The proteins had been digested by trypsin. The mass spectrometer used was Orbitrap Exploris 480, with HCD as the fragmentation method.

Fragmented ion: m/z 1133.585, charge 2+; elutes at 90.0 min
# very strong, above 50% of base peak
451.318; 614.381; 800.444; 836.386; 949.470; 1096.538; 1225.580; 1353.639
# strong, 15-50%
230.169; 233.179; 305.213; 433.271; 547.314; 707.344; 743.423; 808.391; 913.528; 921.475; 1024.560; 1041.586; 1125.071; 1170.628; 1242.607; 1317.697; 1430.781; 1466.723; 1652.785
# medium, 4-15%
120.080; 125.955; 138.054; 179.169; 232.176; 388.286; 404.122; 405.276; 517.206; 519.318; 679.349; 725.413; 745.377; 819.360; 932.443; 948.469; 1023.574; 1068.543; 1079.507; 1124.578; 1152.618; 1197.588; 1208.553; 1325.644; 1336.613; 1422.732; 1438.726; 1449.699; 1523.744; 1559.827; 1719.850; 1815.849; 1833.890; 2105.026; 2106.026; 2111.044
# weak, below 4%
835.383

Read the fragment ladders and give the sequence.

A neutral mass of 2265.155 Da follows from the precursor at m/z 1133.585 with charge 2+.

We read the y series from the C-terminus, starting from water plus a proton (19.018):
y1 451.318: +432.300 = K(+304.21)
y2 614.381: +163.063 = Y
y3 743.423: +129.042 = E
y4 800.444: +57.021 = G
y5 913.528: +113.084 = L/I
y6 1041.586: +128.058 = Q
y7 1170.628: +129.042 = E
y8 1317.697: +147.069 = F
y9 1430.781: +113.084 = L/I
y10 1559.827: +129.046 = E
y11 1719.850: +160.023 = C(+57.02)
y12 1833.890: +114.040 = N
What is left from the last y ion to MH+: 432.27 = Q with the terminal +304.21

b ladder (N-terminus first), start = proton (1.007):
b1 433.271: +432.264 = Q with the terminal +304.21
b2 547.314: +114.043 = N
b3 707.344: +160.030 = C(+57.02)
b4 836.386: +129.042 = E
b5 949.470: +113.084 = L/I
b6 1096.538: +147.068 = F
b7 1225.580: +129.042 = E
b8 1353.639: +128.059 = Q
b9 1466.723: +113.084 = L/I
b10 1523.744: +57.021 = G
b11 1652.785: +129.041 = E
b12 1815.849: +163.064 = Y
Gap from the last b ion to MH+ - H2O: 432.30 = K(+304.21)

So the match is (+304.21)-QNC(+57.02)ELFEQLGEYK(+304.21), and its mass works out to 2265.160 Da. Note that the steps do not separate L from I.

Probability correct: 99%
Ion assignments: 120.080: imm. F; 305.213: cleaved tag; 404.122: internal NC(+57.02)E; 405.276: a1; 433.271: b1; 451.318: y1; 517.206: internal NC(+57.02)EL; 519.318: a2; 547.314: b2; 614.381: y2; 679.349: a3; 707.344: b3; 725.413: y3-H2O; 743.423: y3; 800.444: y4; 808.391: a4; 819.360: b4-NH3; 836.386: b4; 913.528: y5; 921.475: a5; 932.443: b5-NH3; 949.470: b5; 1023.574: y6-H2O; 1024.560: y6-NH3; 1041.586: y6; 1068.543: a6; 1079.507: b6-NH3; 1096.538: b6; 1124.578: p-H2O²⁺; 1125.071: p-NH3²⁺; 1152.618: y7-H2O; 1170.628: y7; 1197.588: a7; 1208.553: b7-NH3; 1225.580: b7; 1317.697: y8; 1325.644: a8; 1336.613: b8-NH3; 1353.639: b8; 1430.781: y9; 1438.726: a9; 1449.699: b9-NH3; 1466.723: b9; 1523.744: b10; 1559.827: y10; 1652.785: b11; 1719.850: y11; 1815.849: b12; 1833.890: y12